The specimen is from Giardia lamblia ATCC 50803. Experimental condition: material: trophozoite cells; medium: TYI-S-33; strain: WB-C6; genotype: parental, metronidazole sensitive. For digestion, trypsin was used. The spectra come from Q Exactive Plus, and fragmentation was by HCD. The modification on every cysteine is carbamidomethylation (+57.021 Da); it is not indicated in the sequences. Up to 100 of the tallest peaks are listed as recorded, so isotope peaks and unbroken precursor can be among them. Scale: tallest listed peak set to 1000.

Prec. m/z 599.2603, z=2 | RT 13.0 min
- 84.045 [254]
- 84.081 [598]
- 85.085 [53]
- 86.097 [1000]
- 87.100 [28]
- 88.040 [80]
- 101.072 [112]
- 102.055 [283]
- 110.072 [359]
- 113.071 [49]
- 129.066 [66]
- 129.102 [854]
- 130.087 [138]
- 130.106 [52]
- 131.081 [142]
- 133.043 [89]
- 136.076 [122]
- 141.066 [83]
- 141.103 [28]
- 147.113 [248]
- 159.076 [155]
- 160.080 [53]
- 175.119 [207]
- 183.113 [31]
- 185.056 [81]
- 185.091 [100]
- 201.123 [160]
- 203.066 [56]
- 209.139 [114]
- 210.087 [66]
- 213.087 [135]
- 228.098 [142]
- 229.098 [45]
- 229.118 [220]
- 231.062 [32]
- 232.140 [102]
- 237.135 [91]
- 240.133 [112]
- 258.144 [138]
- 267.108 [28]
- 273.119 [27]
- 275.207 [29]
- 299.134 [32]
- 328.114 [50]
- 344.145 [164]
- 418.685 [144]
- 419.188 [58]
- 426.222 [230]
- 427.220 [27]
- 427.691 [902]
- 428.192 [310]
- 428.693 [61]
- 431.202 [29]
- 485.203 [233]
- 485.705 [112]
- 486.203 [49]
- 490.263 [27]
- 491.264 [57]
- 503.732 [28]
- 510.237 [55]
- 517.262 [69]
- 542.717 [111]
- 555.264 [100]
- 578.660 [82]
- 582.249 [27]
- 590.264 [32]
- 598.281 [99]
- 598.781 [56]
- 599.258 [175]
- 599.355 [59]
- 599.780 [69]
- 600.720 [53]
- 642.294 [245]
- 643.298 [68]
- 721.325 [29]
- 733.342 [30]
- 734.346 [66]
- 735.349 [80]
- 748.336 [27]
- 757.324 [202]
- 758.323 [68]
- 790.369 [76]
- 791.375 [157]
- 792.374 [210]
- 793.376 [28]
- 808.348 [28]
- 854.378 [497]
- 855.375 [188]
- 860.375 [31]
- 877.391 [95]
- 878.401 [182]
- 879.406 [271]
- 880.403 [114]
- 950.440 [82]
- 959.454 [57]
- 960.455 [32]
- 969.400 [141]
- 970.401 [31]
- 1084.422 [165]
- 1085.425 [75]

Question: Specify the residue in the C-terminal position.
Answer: Arginine (R)

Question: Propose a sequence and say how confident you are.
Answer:
1. IDDPDSEGHGR (prob. 99%)

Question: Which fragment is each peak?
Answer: y1 175.119; y2 232.140; y4 426.222; y5 555.264; y6 642.294; y7 757.324; y8 854.378; y8++ 427.691; y9 969.400; y9++ 485.203; y10 1084.422; y10++ 542.717; b2 229.118; b3 344.145; y8-H2O++ 418.685; a2 201.123; precursor++ 599.258; int DS-H2O 185.056; int DP-CO 185.091; int DS 203.066; int DP 213.087; int DD 231.062; int DDP 328.114; Imm-E-H2O 84.045; Imm-L/I 86.097; Imm-D 88.040; Imm-E 102.055; Imm-H 110.072; Imm-L/I isotope 87.100; y8-H2O++ isotope 419.188; y8++ isotope 428.192; y8++ 2nd isotope 428.693; y9++ isotope 485.705; y9++ 2nd isotope 486.203; y6 isotope 643.298; y7 isotope 758.323; y8 isotope 855.375; y9 isotope 970.401; y10 isotope 1085.425

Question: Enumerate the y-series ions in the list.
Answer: y1, y2, y4, y5, y6, y7, y8, y9 and y10.

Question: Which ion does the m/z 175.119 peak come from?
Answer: mz=175.119; ion=y1; description=the last residue (R), charge 1+

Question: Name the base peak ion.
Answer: mz=86.097; ion=Imm-L/I; description=the immonium ion of leucine or isoleucine

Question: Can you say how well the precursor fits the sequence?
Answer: The calculated m/z comes out at 599.2602, for an error of +0.2 ppm.